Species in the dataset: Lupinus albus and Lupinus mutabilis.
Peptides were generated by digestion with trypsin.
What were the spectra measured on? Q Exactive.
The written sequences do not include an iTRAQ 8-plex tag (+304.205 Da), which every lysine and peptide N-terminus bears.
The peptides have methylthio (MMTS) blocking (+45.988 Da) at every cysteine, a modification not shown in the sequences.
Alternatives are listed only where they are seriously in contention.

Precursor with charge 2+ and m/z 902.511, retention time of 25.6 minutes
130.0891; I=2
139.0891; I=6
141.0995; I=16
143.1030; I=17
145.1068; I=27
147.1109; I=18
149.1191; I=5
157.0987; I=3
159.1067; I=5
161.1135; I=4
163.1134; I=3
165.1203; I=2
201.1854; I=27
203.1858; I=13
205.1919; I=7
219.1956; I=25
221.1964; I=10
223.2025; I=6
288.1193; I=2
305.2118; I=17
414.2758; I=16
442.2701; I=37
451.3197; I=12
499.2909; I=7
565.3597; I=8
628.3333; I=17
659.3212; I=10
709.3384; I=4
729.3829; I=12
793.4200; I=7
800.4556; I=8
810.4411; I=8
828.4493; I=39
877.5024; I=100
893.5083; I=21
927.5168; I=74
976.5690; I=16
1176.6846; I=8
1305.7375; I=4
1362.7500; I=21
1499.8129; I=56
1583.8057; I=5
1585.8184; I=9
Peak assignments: {"y1 +K": 451.3197, "y3 +GG": 565.3597, "y7": 877.5024, "y8 +V": 976.5690, "y10 +TV": 1176.6846, "y11 +E": 1305.7375, "y12 +G": 1362.7500, "b1 +H": 442.2701, "b2 +G": 499.2909, "b3 +E": 628.3333, "b4 +T": 729.3829, "b5 +V": 828.4493, "b6 +V": 927.5168, "b5-H2O": 810.4411, "a1": 414.2758, "a5": 800.4556, "precursor-H2O 2+": 893.5083, "GET internal": 288.1193, "whole tag": 305.2118}
Interpretation: HGETVVPGGTGGK (confident, 99%)
Modified residues: only the fixed ones; Elemental formula: C64[13C]14H130N22[15N]2O24; Share of listed intensity explained: 60%; Observed mass: 1803.007 Da